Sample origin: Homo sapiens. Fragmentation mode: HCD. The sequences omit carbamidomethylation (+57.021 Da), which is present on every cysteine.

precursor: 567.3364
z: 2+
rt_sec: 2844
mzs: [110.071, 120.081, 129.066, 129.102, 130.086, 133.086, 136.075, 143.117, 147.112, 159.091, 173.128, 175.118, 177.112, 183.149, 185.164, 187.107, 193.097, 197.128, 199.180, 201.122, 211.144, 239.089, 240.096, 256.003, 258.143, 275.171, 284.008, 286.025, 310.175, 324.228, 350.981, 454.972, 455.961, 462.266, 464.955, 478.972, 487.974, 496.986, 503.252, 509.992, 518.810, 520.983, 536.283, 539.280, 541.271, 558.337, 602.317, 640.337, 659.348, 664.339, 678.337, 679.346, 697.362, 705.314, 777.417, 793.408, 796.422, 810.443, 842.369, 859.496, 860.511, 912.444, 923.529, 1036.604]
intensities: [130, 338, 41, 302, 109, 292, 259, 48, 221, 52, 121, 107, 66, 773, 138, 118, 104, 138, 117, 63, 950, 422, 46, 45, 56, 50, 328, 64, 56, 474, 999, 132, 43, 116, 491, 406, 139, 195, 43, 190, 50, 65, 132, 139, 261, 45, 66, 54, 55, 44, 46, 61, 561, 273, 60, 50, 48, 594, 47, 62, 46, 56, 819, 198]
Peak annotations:
| m/z | ion |
|---|---|
| 147.112 | y1 |
| 275.171 | y2 |
| 541.271 | y4 |
| 640.337 | y5 |
| 697.362 | y6 |
| 810.443 | y7 |
| 923.529 | y8 |
| 462.266 | y8(2+) |
| 1036.604 | y9 |
| 518.810 | y9(2+) |
| 211.144 | b2 |
| 324.228 | b3 |
| 859.496 | b8 |
| 129.102 | y1-H2O |
| 130.086 | y1-NH3 |
| 258.143 | y2-NH3 |
| 679.346 | y6-H2O |
| 793.408 | y7-NH3 |
| 183.149 | a2 |
| 558.337 | precursor-H2O(2+) |
| 110.071 | Imm-H |
Candidates, best first: {"PLLLGVHEQK": "secure, 99%"}
Modified residues: none
Theoretical neutral mass: 1132.6604 Da
Backbone bonds with an ion: 8 of 9
Measured neutral mass: 1132.658 Da